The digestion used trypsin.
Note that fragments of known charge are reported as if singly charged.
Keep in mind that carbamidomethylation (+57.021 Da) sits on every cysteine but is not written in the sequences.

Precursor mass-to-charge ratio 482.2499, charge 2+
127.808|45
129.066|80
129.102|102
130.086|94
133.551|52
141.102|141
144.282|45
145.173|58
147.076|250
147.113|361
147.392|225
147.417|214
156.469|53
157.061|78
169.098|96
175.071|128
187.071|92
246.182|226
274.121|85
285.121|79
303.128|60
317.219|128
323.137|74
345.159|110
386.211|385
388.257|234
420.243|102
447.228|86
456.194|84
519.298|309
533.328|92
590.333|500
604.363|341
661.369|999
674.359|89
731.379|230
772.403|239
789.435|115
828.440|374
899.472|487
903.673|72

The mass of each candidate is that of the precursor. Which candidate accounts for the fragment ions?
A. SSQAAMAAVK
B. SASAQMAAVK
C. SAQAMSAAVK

Result: A, SSQAAMAAVK.

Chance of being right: 99%
Assignments: 661.369 -> y(7) | 590.333 -> y(6) | 147.113 -> y(1) | 519.298 -> y(5) | 147.076 -> a(2) | 772.403 -> y(8)-NH3 | 388.257 -> y(4) | 246.182 -> y(2) | 175.071 -> b(2) | 317.219 -> y(3) | 789.435 -> y(8) | 345.159 -> internal AAMA | 129.102 -> y(1)-H2O | 130.086 -> y(1)-NH3 | 274.121 -> internal AAM | 285.121 -> b(3)-H2O | 157.061 -> b(2)-H2O | 303.128 -> b(3)